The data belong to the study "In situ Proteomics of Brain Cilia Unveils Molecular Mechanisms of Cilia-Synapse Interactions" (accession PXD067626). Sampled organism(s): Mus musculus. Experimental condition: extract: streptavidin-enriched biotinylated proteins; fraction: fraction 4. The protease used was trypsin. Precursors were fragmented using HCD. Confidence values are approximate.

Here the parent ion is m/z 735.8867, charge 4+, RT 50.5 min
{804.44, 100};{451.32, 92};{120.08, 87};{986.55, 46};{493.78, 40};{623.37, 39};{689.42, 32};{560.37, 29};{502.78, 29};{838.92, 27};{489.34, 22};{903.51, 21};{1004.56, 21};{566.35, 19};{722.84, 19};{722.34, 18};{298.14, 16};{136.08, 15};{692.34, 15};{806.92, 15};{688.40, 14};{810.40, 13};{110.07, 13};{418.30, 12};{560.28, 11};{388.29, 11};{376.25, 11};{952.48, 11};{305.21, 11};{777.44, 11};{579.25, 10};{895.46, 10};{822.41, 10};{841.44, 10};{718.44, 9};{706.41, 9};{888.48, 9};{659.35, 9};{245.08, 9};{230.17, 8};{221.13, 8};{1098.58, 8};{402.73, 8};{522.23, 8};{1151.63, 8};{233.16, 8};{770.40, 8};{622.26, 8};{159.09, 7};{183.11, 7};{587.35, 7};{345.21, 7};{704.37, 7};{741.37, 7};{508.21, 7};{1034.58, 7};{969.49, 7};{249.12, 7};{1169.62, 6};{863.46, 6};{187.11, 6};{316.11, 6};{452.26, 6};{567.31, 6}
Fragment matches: none
Suggested sequence: unknown
Measured neutral mass: 2939.518 Da